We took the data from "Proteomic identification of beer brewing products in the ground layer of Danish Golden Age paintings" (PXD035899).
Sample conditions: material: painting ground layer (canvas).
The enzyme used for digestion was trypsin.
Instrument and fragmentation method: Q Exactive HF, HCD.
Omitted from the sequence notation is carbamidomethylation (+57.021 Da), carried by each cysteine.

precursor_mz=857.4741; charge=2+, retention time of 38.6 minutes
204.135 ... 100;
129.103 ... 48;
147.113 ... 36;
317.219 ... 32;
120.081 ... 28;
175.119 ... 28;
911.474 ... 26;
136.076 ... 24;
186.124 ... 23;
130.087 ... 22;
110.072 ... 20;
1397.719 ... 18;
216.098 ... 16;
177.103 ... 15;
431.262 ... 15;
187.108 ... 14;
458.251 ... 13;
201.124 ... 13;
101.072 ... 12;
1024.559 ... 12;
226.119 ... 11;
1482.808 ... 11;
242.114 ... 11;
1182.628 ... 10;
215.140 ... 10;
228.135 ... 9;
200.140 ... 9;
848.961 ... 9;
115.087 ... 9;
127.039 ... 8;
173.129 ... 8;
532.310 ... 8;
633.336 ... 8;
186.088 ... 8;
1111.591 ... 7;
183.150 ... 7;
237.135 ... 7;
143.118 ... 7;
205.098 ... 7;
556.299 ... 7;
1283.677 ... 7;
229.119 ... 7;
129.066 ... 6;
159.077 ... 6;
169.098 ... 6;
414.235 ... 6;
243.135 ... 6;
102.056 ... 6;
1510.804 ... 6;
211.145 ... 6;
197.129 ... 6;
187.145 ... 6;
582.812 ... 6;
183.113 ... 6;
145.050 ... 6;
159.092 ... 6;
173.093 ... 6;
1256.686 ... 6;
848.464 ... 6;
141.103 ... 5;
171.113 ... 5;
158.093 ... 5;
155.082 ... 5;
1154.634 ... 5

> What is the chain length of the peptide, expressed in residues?
16 residues.

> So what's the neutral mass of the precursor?
(m/z − 1.00728) × 2 = 1712.934 Da.

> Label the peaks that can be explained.
y2+ = 204.135 | y1-H2O+ = 129.103 | y1+ = 147.113 | y3+ = 317.219 | F immonium = 120.081 | b8+ = 911.474 | y2-H2O+ = 186.124 | y1-NH3+ = 130.087 | b13+ = 1397.719 | TN internal = 216.098 | a2+ = 177.103 | y4+ = 431.262 | y2-NH3+ = 187.108 | b4+ = 458.251 | IS internal = 201.124 | Q immonium = 101.072 | b9+ = 1024.559 | PQ internal = 226.119 | a14+ = 1482.808 | b11+ = 1182.628 | NI internal = 228.135 | NI-CO internal = 200.140 | precursor-NH3++ = 848.961 | IS-CO internal = 173.129 | y5+ = 532.310 | b12-H2O++ = 633.336 | b10+ = 1111.591 | IG-CO internal = 143.118 | b2+ = 205.098 | b10++ = 556.299 | b12+ = 1283.677 | LD internal = 229.119 | SA internal = 159.077 | y4-NH3+ = 414.235 | b14+ = 1510.804 | b11-H2O++ = 582.812 | IS-H2O internal = 183.113 | AT internal = 173.093 | y12+ = 1256.686 | precursor-H2O++ = 848.464 | IG internal = 171.113 | AT-H2O internal = 155.082 | a11+ = 1154.634

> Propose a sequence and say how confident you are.
GFPRPQLDISATNIGK (0.99)

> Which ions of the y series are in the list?
y1, y2, y3, y4, y5 and y12.